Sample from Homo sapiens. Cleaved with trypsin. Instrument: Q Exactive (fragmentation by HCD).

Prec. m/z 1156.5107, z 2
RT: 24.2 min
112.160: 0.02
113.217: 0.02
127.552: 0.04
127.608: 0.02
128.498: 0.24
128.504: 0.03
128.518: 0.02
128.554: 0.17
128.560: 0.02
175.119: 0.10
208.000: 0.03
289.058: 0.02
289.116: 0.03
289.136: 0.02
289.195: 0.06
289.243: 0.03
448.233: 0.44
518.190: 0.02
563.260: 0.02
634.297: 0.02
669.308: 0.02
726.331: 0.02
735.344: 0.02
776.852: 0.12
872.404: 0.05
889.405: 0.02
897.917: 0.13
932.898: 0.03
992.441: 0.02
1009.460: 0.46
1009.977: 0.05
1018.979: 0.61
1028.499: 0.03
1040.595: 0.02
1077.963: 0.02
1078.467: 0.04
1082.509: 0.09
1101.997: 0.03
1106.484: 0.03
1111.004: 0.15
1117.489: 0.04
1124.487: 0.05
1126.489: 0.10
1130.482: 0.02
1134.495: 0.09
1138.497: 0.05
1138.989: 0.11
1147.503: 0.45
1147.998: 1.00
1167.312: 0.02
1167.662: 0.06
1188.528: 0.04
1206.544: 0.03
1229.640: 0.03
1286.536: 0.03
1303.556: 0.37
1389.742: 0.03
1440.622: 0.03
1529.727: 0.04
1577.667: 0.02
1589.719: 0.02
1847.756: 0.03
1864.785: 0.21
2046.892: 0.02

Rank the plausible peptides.
C[Carbamidomethyl]DLELETNGRDHHTADLC[Carbamidomethyl]R, 99%

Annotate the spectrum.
{"175.119": "y1", "448.233": "y3", "563.260": "y4", "634.297": "y5", "735.344": "y6", "872.404": "y7", "1009.460": "y8", "1124.487": "y9", "669.308": "y11 2+", "726.331": "y12 2+", "776.852": "y13 2+", "897.917": "y15 2+", "1018.979": "y17 2+", "518.190": "b4", "1188.528": "b10", "1303.556": "b11", "1440.622": "b12", "1577.667": "b13", "1864.785": "b16", "932.898": "b16 2+", "992.441": "y8-NH3", "1106.484": "y9-H2O", "889.405": "y15-NH3 2+", "1009.977": "y17-H2O 2+", "1286.536": "b11-NH3", "1847.756": "b16-NH3", "1147.503": "parent-H2O 2+", "1147.998": "parent-NH3 2+"}

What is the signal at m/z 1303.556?
m/z: 1303.556 | Ion: b11 | Description: the first 11 residues (CDLELETNGRD), charge 1+

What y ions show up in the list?
y1, y3, y4, y5, y6, y7, y8, y9, y11, y12, y13, y15 and y17.